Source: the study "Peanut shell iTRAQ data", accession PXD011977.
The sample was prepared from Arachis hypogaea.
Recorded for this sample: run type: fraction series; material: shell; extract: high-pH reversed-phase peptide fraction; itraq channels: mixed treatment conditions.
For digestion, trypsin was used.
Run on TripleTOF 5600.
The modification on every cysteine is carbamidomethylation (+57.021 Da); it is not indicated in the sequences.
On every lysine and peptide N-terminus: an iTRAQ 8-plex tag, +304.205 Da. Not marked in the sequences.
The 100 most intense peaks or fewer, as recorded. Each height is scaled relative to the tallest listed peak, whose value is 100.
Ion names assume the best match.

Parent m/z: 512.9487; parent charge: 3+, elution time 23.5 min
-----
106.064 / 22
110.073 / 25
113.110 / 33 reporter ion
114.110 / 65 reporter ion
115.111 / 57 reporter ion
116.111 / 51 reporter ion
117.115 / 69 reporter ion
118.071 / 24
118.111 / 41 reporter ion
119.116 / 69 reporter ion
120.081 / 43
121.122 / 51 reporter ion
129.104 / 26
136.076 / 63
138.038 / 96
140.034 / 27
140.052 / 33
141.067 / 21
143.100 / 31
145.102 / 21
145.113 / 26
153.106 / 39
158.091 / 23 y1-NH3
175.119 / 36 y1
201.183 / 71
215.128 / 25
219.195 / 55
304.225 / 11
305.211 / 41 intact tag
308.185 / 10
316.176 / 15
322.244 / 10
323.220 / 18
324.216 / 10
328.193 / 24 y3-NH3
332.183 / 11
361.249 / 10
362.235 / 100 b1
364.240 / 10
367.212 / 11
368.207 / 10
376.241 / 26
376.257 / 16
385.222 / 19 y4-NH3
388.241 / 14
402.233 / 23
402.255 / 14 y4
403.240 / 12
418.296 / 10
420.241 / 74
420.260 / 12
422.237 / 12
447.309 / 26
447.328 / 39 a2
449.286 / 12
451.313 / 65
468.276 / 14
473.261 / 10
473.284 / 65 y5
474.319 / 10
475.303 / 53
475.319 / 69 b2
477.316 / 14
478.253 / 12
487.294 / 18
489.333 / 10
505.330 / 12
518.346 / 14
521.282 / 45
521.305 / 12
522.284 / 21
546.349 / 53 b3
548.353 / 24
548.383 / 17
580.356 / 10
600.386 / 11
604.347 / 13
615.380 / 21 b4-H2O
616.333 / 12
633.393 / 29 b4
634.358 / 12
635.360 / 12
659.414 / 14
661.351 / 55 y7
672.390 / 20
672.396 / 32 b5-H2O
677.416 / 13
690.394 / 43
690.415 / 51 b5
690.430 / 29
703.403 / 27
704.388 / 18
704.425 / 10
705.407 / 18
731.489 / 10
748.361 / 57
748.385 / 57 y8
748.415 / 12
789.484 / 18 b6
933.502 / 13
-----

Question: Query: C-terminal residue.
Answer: Arginine, written R.

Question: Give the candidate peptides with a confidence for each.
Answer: GLASGVSGMAGLGR
Confidence: secure, 99%

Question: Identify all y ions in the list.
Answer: y1, y4, y5, y7 and y8.

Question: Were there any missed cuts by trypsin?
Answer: Zero.